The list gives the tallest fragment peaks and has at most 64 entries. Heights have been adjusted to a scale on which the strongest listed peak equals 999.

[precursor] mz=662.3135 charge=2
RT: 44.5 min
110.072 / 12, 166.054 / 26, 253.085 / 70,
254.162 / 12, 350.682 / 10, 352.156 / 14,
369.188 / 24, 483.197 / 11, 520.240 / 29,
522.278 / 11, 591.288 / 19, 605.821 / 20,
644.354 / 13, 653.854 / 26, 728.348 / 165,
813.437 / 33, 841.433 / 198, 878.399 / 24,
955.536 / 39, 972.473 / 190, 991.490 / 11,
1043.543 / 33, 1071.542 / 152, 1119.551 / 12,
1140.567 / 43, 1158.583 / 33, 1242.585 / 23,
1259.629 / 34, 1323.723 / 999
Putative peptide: RPSSYHIMVSM[+15.9949], 99%
Theoretical neutral mass: 1322.6111 Da
Error: +1.0 ppm
Intensity explained: 45%
Bonds covered: 7 of 10
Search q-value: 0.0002
From protein: Mucin-2 (MUC2, Q02817)
Protein positions: 486-496
Precursor neutral mass: 1322.612 Da
Ions assigned: Imm-H (110.072) | y1 (166.054) | y2 (253.085) | b2 (254.162) | y3 (352.156) | y4 (483.197) | b5 (591.288) | b6 (728.348) | a7 (813.437) | b7 (841.433) | y7-18 (878.399) | b8 (972.473) | a9 (1043.543) | b9 (1071.542) | b10-18 (1140.567) | b10 (1158.583)

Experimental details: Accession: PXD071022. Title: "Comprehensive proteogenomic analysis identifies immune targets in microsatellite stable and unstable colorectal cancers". The specimen is from Homo sapiens. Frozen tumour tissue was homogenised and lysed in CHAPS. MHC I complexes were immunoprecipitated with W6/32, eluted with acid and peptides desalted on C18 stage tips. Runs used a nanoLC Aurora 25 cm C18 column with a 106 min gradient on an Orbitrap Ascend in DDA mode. Conditions of this sample: material: primary tumor tissue (colon); clinical group: colorectal adenocarcinoma; extract: HLA class I peptides (W6/32 immunoprecipitation). Was there a digestion step? No, the peptides were measured without protease treatment. Acquisition instrument: Orbitrap Ascend.